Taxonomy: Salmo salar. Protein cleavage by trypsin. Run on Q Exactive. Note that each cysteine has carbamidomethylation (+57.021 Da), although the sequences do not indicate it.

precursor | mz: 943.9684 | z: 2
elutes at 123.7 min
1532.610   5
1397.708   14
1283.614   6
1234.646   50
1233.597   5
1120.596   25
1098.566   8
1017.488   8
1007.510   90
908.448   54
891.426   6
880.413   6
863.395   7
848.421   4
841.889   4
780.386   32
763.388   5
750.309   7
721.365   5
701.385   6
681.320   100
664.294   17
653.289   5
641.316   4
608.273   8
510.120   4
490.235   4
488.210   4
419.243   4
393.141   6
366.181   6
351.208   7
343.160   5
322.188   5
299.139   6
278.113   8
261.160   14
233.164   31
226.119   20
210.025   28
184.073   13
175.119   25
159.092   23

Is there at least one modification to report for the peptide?
No modifications to list.

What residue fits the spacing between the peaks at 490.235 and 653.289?
It works out to 163.054, which fits tyrosine (Y) (residue mass 163.063).

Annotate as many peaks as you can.
175.119 -> y1, 233.164 -> a2, 261.160 -> b2, 278.113 -> int NY, 322.188 -> y2, 343.160 -> int IDN, 393.141 -> int DNY, 490.235 -> b4, 653.289 -> b5, 664.294 -> y5-NH3, 681.320 -> y5, 750.309 -> b6-NH3, 780.386 -> y6, 863.395 -> b7-NH3, 880.413 -> b7, 891.426 -> y7-NH3, 908.448 -> y7, 1007.510 -> y8, 1120.596 -> y9, 1234.646 -> y10, 1397.708 -> y11

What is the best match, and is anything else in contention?
- FIDNYNIVQVPMMFR: almost certain